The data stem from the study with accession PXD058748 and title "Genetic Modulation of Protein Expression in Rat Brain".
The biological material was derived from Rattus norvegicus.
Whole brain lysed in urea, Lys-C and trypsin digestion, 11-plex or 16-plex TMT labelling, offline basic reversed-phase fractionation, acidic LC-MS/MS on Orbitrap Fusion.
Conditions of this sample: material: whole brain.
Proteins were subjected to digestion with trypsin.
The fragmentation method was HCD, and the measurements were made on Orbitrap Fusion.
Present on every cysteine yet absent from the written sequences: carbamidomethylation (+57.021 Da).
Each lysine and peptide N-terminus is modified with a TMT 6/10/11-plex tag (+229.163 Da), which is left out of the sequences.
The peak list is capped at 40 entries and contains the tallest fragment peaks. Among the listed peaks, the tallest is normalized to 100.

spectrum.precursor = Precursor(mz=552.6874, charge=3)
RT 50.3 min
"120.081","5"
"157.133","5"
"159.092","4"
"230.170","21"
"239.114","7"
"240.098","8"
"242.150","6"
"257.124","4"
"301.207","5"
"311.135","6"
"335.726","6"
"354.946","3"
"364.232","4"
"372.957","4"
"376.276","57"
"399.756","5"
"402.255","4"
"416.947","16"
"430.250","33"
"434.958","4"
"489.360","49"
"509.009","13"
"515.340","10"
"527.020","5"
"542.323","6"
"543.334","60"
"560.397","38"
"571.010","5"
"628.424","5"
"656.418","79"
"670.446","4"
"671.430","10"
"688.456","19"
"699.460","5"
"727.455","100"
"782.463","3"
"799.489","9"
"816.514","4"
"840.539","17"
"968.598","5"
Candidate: AEILALQQALK
Match confidence: high
Modified residues: only the fixed ones
Molecular formula: C70[13C]8H136N16[15N]2O20
Matched intensity: 84%
Ions assigned:
230.170,cleaved tag
242.150,int(LQ)
257.124,int(QQ)
301.207,b1
376.276,y1
402.255,a2
430.250,b2
489.360,y2
515.340,a3
543.334,b3
560.397,y3
628.424,a4
656.418,b4
670.446,y4-H2O
671.430,y4-NH3
688.456,y4
699.460,a5
727.455,b5
799.489,y5-NH3
816.514,y5
840.539,b6
968.598,b7